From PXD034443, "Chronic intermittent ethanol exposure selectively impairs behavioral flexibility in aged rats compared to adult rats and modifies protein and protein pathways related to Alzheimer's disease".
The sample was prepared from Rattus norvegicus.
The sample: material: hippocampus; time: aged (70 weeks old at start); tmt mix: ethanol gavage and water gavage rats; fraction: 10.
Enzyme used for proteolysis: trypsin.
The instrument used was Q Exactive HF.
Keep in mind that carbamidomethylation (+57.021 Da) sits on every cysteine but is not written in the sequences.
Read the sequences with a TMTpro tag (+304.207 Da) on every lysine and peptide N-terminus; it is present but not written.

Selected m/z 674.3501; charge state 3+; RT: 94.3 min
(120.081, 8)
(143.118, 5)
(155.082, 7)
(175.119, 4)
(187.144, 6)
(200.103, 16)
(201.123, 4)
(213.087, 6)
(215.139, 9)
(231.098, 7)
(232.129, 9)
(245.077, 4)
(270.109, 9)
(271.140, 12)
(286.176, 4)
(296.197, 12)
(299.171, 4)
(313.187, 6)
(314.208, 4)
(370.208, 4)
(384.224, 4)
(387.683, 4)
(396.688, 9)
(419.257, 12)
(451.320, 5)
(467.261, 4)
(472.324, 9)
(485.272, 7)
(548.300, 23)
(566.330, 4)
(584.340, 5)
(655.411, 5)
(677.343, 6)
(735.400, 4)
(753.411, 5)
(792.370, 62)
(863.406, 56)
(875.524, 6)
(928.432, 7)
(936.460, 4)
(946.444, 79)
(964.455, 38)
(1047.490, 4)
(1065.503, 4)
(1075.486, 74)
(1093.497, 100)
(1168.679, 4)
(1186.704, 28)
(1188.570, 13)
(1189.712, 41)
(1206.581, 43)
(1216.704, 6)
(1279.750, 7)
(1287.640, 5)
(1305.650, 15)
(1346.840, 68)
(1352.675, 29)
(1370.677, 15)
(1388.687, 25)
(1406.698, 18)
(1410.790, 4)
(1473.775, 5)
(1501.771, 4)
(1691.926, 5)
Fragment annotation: y2 +VN (232.13); b1 +N (419.26); b2 +E (548.30); b3 +E (677.34); b4 +D (792.37); b5 +A (863.41); b6 +T (964.46); b7 +E (1093.50); b8 +L (1206.58); b9 +V (1305.65); b10 +T (1406.70); b6-H2O (946.44); b7-H2O (1075.49); b8-H2O (1188.57); b9-H2O (1287.64); b10-H2O (1388.69); b11-H2O (1501.77); a6 (936.46); a7 (1065.50); int. TL-CO (187.14); int. AQ (200.10); int. VT (201.12); int. TE-H2O (213.09); int. TL (215.14); int. TE (231.10); int. ED (245.08); int. AQA (271.14); int. TLA (286.18); int. LVT-H2O (296.20); int. QAV (299.17); int. LAQ (313.19); int. LVT (314.21); int. AQAV (370.21); int. LAQA (384.22)
Peptide call: NEEDATELVTLAQAVN
Chance of being right: 0.99
Elemental formula: C79[13C]7H142N20[15N]2O33
Calculated mass: 2020.0285 Da
Precursor error: -0.0 ppm
Matched intensity: 68%
Bond coverage: 11 of 15
Taxon: Rattus norvegicus
Precursor neutral mass: 2020.028 Da
Cleavage: one end was not made by the enzyme
Order taken from the database: L11-A14, V15-N16